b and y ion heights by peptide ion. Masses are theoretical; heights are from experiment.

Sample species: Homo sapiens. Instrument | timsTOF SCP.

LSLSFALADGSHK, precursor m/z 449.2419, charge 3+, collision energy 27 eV
- [284.172, 69%] = y(2)
- [371.204, 64%] = y(3)
- [399.709, 50%] = y(8)^2
- [401.239, 30%] = b(4)
- [428.225, 100%] = y(4)
- [473.243, 52%] = y(9)^2
- [516.759, 26%] = y(10)^2
- [543.252, 60%] = y(5)
- [573.301, 40%] = y(11)^2
- [614.289, 45%] = y(6)
- [619.345, 23%] = b(6)
- [727.373, 27%] = y(7)
- [798.410, 30%] = y(8)
- [945.479, 26%] = y(9)
- [1032.511, 36%] = y(10)

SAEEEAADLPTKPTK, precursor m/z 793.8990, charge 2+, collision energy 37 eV
- [345.213, 100%] = y(3)
- [546.204, 38%] = b(5)
- [617.241, 25%] = b(6)
- [671.409, 37%] = y(6)
- [784.493, 69%] = y(7)
- [803.305, 46%] = b(8)
- [899.520, 44%] = y(8)
- [916.389, 29%] = b(9)
- [970.557, 48%] = y(9)
- [1041.594, 44%] = y(10)
- [1114.490, 45%] = b(11)
- [1170.636, 31%] = y(11)

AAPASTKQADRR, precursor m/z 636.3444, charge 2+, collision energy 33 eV
- [331.220, 67%] = y(2)
- [517.284, 56%] = y(4)
- [627.346, 100%] = b(7)
- [755.405, 42%] = b(8)
- [941.469, 6%] = b(10)
- [961.517, 42%] = y(8)
- [1097.570, 47%] = b(11)

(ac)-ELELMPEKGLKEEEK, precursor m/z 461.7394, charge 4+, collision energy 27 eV
- [276.155, 73%] = y(2)
- [331.671, 88%] = y(5)^2
- [527.271, 100%] = b(4)
- [534.241, 51%] = y(4)
- [535.265, 84%] = b(9)^2
- [662.336, 48%] = y(5)
- [775.420, 44%] = y(6)

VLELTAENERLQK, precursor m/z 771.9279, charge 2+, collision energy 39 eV
- [275.171, 100%] = y(2)
- [342.202, 99%] = b(3)
- [388.255, 54%] = y(3)
- [544.357, 52%] = y(4)
- [556.334, 62%] = b(5)
- [627.371, 79%] = b(6)
- [756.414, 34%] = b(7)
- [787.442, 73%] = y(6)
- [916.485, 25%] = y(7)
- [1088.569, 70%] = y(9)

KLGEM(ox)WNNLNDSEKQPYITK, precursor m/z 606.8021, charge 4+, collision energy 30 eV
- [311.184, 74%] = y(5)^2
- [361.245, 61%] = y(3)
- [428.250, 39%] = b(4)
- [495.229, 65%] = b(8)^2
- [575.286, 100%] = b(5)
- [621.361, 83%] = y(5)
- [661.833, 66%] = y(11)^2
- [718.375, 18%] = y(12)^2
- [749.419, 48%] = y(6)
- [761.365, 53%] = b(6)
- [775.396, 44%] = y(13)^2
- [832.418, 76%] = y(14)^2
- [989.451, 56%] = b(8)

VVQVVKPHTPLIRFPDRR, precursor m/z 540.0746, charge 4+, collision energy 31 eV
- [199.144, 54%] = b(2)
- [327.203, 32%] = b(3)
- [331.220, 44%] = y(2)
- [426.271, 42%] = b(4)
- [446.247, 51%] = y(3)
- [536.822, 30%] = y(8)^2
- [543.300, 48%] = y(4)
- [585.349, 65%] = y(9)^2
- [690.368, 49%] = y(5)
- [704.402, 60%] = y(11)^2
- [752.928, 100%] = y(12)^2
- [816.976, 80%] = y(13)^2
- [866.510, 41%] = y(14)^2
- [887.546, 38%] = b(8)
- [959.553, 5%] = y(7)

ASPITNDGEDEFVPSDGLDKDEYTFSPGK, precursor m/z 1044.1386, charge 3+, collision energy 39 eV
- [301.187, 42%] = y(3)
- [369.213, 23%] = b(4)
- [388.219, 33%] = y(4)
- [878.407, 50%] = y(16)^2
- [885.395, 10%] = b(9)
- [1043.468, 13%] = y(9)
- [1044.474, 100%] = b(20)^2
- [1123.510, 39%] = y(20)^2
- [1571.722, 4%] = y(14)

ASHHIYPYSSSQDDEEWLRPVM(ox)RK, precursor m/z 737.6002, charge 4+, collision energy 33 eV
- [355.174, 53%] = b(6)^2
- [433.194, 100%] = b(4)
- [458.281, 57%] = y(7)^2
- [485.233, 75%] = b(8)^2
- [546.278, 50%] = b(5)
- [551.321, 43%] = y(8)^2
- [615.781, 59%] = b(11)^2
- [680.364, 55%] = y(10)^2
- [709.342, 86%] = b(6)
- [737.323, 90%] = b(13)^2
- [795.391, 84%] = y(12)^2
- [859.420, 40%] = y(13)^2
- [946.452, 80%] = y(15)^2
- [989.968, 64%] = y(16)^2
- [1073.461, 30%] = b(18)^2

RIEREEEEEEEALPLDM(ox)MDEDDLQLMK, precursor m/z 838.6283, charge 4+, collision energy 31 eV
- [391.237, 41%] = y(3)
- [519.296, 34%] = y(4)
- [692.793, 37%] = y(11)^2
- [747.407, 39%] = y(6)
- [765.339, 56%] = b(12)^2
- [821.881, 100%] = b(13)^2
- [855.375, 54%] = y(14)^2
- [862.434, 27%] = y(7)
- [926.950, 43%] = b(15)^2
- [991.477, 19%] = y(8)
- [1057.981, 58%] = b(17)^2
- [1106.503, 49%] = y(9)
- [1123.501, 33%] = b(18)^2

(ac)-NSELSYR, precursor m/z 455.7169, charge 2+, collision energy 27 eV
- [244.093, 59%] = b(2)
- [338.182, 41%] = y(2)
- [373.135, 37%] = b(3)
- [425.214, 100%] = y(3)
- [538.298, 39%] = y(4)
- [667.341, 33%] = y(5)
- [736.315, 30%] = b(6)

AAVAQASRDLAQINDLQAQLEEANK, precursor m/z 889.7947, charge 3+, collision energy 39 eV
- [435.725, 100%] = b(9)^2
- [461.235, 71%] = y(4)
- [492.267, 72%] = b(10)^2
- [590.278, 55%] = y(5)
- [591.815, 60%] = b(12)^2
- [703.362, 27%] = y(6)
- [762.892, 87%] = b(15)^2
- [831.421, 51%] = y(7)
- [870.443, 40%] = b(9)
- [902.458, 56%] = y(8)
- [918.982, 49%] = b(18)^2
- [1054.564, 45%] = b(11)
- [1078.551, 8%] = y(19)^2
- [1143.600, 18%] = y(10)

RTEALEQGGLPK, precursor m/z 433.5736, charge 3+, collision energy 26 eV
- [387.199, 57%] = b(3)
- [458.236, 38%] = b(4)
- [471.293, 40%] = y(5)
- [571.320, 80%] = b(5)
- [599.351, 58%] = y(6)
- [700.362, 100%] = b(6)
- [728.394, 30%] = y(7)